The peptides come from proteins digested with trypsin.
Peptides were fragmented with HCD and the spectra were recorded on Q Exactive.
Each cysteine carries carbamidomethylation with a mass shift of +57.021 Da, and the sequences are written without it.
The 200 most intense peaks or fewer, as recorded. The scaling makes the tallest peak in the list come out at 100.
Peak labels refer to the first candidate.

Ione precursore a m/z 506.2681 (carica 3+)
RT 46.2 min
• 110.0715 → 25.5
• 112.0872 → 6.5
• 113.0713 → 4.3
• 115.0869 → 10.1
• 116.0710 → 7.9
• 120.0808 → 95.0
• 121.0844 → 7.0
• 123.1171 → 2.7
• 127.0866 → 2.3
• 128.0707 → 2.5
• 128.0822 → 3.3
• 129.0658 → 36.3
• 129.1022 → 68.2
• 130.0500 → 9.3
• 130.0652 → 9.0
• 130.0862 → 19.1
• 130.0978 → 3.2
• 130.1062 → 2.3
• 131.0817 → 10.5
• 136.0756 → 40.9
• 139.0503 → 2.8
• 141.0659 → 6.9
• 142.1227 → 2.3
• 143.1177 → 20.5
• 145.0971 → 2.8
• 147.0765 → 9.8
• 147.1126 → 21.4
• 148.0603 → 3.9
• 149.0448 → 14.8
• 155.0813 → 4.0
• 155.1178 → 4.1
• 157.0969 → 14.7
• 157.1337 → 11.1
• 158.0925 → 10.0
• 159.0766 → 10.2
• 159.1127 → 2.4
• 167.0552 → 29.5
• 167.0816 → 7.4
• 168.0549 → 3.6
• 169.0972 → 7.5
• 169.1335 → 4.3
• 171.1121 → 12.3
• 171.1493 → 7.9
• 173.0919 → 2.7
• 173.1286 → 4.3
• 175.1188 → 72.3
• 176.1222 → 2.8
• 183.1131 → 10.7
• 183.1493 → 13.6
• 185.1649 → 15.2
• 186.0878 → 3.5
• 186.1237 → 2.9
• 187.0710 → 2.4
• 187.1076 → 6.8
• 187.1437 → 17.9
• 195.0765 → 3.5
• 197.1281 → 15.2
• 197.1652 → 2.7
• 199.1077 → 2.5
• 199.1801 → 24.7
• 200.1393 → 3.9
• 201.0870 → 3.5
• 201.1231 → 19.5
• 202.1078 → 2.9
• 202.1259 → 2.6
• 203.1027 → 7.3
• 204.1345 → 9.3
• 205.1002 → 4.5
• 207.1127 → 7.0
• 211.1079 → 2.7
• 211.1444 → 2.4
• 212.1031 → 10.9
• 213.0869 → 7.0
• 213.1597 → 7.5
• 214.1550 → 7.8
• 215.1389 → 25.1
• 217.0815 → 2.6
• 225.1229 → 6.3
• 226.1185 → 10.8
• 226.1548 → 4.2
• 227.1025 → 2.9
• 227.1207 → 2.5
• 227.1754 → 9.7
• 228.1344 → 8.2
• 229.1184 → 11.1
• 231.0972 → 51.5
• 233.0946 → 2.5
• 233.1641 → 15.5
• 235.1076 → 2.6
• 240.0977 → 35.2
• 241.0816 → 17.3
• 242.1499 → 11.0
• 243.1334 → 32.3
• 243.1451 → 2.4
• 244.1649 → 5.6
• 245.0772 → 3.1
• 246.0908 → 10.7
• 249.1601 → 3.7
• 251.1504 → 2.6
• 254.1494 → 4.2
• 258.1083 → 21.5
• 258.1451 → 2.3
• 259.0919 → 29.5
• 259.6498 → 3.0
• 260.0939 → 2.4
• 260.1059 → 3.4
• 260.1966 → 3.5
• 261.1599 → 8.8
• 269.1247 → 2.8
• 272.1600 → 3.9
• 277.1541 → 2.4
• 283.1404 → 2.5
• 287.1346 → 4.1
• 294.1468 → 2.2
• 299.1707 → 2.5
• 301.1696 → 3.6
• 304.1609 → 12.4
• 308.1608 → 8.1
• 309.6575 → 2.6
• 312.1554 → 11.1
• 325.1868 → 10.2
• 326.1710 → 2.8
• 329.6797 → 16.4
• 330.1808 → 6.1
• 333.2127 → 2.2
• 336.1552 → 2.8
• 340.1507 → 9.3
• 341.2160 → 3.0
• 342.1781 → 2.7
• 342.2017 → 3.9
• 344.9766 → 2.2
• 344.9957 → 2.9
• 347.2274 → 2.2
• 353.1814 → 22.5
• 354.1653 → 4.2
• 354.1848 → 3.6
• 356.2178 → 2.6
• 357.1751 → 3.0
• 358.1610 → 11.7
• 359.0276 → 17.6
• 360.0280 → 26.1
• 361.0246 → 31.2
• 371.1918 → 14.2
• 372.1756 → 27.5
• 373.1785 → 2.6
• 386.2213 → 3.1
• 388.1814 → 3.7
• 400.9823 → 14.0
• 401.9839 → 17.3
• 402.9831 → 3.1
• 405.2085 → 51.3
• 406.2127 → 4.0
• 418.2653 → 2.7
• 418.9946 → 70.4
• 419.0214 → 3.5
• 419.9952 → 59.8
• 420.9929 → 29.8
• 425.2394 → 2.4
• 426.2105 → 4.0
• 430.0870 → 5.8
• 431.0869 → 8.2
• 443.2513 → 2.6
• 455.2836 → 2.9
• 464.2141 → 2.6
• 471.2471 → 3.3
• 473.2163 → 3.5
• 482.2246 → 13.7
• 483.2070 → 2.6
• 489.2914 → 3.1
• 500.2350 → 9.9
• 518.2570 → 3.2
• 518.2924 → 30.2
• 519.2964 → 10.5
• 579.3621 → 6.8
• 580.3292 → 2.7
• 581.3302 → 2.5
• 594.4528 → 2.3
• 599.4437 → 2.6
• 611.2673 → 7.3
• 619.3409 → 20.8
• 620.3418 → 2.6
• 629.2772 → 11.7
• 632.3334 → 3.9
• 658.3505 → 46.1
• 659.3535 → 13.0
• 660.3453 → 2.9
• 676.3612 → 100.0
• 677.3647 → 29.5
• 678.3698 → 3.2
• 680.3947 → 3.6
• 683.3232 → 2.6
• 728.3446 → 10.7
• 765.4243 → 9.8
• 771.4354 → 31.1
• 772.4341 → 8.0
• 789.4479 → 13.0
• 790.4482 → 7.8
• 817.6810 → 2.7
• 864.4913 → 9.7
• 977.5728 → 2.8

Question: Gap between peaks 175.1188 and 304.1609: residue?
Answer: The two peaks differ by 129.0421; this matches glutamate (E), residue mass 129.0426.

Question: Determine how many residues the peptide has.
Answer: The peptide has 13 residues.

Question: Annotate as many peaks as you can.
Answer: 175.1188 [y1 +R] | 304.1609 [y2 +E] | 405.2085 [y3 +T] | 518.2924 [y4 +L] | 259.6498 [y4(2+)] | 619.3409 [y5 +T] | 676.3612 [y6 +G] | 789.4479 [y7 +L] | 258.1083 [b2 +EQ] | 371.1918 [b3 +L] | 500.2350 [b4 +E] | 629.2772 [b5 +E] | 728.3446 [b6 +V] | 158.0925 [y1-17] | 287.1346 [y2-17] | 388.1814 [y3-17] | 301.1696 [y5-18(2+)] | 658.3505 [y6-18] | 329.6797 [y6-18(2+)] | 771.4354 [y7-18] | 386.2213 [y7-18(2+)] | 240.0977 [b2-18] | 241.0816 [b2-17] | 353.1814 [b3-18] | 354.1653 [b3-17] | 482.2246 [b4-18] | 483.2070 [b4-17] | 611.2673 [b5-18] | 254.1494 [int(LGT-18)] | 272.1600 [int(LGT)] | 340.1507 [int(EEV-18)] | 342.2017 [int(EVL)] | 358.1610 [int(EEV)] | 372.1756 [int(LEE)] | 471.2471 [int(LEEV)] | 112.0872 [imm. R-17] | 176.1222 [y1 iso1] | 330.1808 [y6-18(2+) iso1] | 354.1848 [b3-18 iso1] | 373.1785 [int(LEE) iso1] | 406.2127 [y3 iso1] | 519.2964 [y4 iso1] | 620.3418 [y5 iso1] | 659.3535 [y6-18 iso1] | 677.3647 [y6 iso1] | 678.3698 [y6 iso2] | 772.4341 [y7-18 iso1] | 790.4482 [y7 iso1]

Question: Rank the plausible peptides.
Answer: EQLEEVLGTLTER, probability 0.99

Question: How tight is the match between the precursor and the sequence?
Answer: +2.9 ppm, based on a calculated m/z of 506.2666.